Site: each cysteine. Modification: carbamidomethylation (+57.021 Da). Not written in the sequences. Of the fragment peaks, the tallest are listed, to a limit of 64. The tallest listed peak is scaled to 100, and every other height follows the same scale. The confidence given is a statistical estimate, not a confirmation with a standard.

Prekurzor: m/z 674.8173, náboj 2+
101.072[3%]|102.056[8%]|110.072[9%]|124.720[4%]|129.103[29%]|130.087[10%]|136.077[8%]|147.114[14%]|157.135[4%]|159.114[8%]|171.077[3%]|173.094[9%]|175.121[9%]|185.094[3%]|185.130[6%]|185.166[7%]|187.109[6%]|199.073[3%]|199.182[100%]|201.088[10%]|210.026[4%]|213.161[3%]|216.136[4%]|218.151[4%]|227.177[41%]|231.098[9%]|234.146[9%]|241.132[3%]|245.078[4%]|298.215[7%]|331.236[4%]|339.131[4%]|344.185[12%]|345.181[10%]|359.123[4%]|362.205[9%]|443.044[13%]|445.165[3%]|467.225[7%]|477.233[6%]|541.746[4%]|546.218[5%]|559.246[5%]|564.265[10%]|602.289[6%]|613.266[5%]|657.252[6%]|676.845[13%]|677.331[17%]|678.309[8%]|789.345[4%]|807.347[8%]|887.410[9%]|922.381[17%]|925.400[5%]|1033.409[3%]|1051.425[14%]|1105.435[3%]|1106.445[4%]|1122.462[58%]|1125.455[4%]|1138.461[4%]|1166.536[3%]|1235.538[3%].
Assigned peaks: 147.11 (y1) | 234.15 (y2) | 362.21 (y3) | 477.23 (y4) | 564.27 (y5) | 678.31 (y6) | 807.35 (y7) | 922.38 (y8) | 1051.43 (y9) | 1122.46 (y10) | 1235.54 (y11) | 227.18 (b2) | 298.22 (b3) | 129.10 (y1-H2O) | 130.09 (y1-NH3) | 216.14 (y2-H2O) | 345.18 (y3-NH3) | 789.35 (y7-H2O) | 1033.41 (y9-H2O) | 1105.44 (y10-NH3) | 199.18 (a2) | 157.14 (internal IA-CO) | 173.09 (internal AE-CO) | 185.13 (internal IA) | 201.09 (internal AE) | 245.08 (internal ED) | 359.12 (internal DEN) | 101.07 (immonium Q) | 102.06 (immonium E) | 1106.45 (y10-NH3 M+1)
Possible peptides:
1. LIAEDENSDQSK	0.99
PTMs: none | Calculated mass: 1347.6154 Da | Share of listed intensity explained: 67% | Backbone bonds with an ion: 11 of 11 | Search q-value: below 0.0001 | From protein: HECT-type E3 ubiquitin transferase (CAALFM_CR01170WA, Q5A892) | Protein's organism: Candida albicans | Order taken from the database: none

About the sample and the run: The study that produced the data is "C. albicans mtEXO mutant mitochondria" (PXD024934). In terms of species, the sample is from Candida albicans. Recorded for this sample: material: isolated mitochondria; extract: FASP trypsin digest. Digested with trypsin. Instrument and fragmentation method: LTQ Orbitrap Elite, HCD.